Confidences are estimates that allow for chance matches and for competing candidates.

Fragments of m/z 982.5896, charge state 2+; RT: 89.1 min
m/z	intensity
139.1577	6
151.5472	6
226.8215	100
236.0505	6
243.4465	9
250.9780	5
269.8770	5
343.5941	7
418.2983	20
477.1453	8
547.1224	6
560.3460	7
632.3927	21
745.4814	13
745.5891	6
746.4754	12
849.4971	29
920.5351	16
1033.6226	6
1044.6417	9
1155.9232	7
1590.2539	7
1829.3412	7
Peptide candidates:
- (tmtpro)-IVDIWLAPAETK(tmtpro) [0.99]
Modified residues: a TMTpro tag on the N-terminus and a TMTpro tag on K12; Bond coverage: 6 of 11; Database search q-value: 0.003; Order taken from the database: V2-D3, P8-K12
Fragment annotation:
y5: 849.4971
b3: 632.3927
b1: 418.2983
y6: 920.5351
b4: 745.4814
b6: 1044.6417
y7: 1033.6226

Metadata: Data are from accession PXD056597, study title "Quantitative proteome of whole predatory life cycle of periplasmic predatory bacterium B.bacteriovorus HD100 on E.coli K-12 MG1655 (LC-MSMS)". The specimen is from Bdellovibrio bacteriovorus HD100. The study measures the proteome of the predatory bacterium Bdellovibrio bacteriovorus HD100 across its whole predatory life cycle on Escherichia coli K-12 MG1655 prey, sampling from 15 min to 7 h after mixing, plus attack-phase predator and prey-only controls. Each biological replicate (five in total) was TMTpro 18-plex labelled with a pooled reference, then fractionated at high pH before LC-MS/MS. Digestion protease: trypsin. Acquisition instrument: Orbitrap Fusion Lumos.